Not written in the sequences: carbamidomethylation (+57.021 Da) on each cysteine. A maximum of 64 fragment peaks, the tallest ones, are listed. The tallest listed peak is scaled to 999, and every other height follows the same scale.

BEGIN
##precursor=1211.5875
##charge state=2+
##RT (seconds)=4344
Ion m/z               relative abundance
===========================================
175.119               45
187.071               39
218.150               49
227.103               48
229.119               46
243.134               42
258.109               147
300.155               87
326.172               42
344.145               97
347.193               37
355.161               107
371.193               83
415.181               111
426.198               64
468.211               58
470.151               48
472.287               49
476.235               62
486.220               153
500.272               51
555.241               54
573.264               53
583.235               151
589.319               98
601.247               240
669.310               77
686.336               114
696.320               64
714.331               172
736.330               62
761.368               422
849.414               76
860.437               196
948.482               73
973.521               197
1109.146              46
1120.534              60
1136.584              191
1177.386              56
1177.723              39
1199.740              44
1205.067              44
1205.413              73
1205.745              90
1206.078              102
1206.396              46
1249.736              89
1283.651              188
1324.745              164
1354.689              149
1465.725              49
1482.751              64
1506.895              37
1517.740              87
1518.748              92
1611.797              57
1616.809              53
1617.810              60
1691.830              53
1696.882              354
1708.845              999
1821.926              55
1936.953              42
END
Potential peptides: {"AGELDDLPEQAFYLVGDIEEAK": "99%"}
Mods: none
Formula: C108H164N24O39
Monoisotopic mass: 2421.1588 Da
Mass error: +0.7 ppm
Intensity explained: 71%
Bonds covered: 17 of 21
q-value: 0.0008
From protein: ATP synthase subunit beta (atpD, P26527)
Precursor neutral mass: 2421.160 Da
Peptide ends: one end was not made by the enzyme
Order not shown by the fragments: A1-E3, G16-D17, A21-K22
Interpreted peaks:
1708.85  y15
761.37  y7
601.25  b6
973.52  y9
860.44  y8
1136.58  y10
1283.65  y11
714.33  b7
486.22  b5
583.24  b6-H2O
1354.69  y12
258.11  b3
686.34  y6-H2O
415.18  GELD internal
355.16  PEQ internal
589.32  y5
344.15  LDD internal
300.16  GEL internal
371.19  b4
426.20  PEQA internal
1482.75  y13
696.32  b7-H2O
736.33  PEQAFY internal
476.24  y4
468.21  b5-H2O
1611.80  y14
1821.93  y16
573.26  PEQAF internal
1691.83  y15-NH3
218.15  y2
1465.73  y13-NH3
227.10  PE internal
229.12  LD internal
243.13  EL internal
326.17  DLP internal
1936.95  y17
187.07  GE internal
347.19  y3

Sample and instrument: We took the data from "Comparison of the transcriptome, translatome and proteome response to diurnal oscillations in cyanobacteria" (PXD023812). In terms of species, the sample is from Synechocystis sp. PCC 6803 substr. GT-I. Recorded for this sample: strain: PCC 6803 substrain GT-I; material: cells; medium: BG-11; setting: turbidostat photobioreactor, artificial day-night light regime, 7% CO2. The digest was prepared with trypsin. The fragmentation method was HCD, and the measurements were made on Q Exactive HF.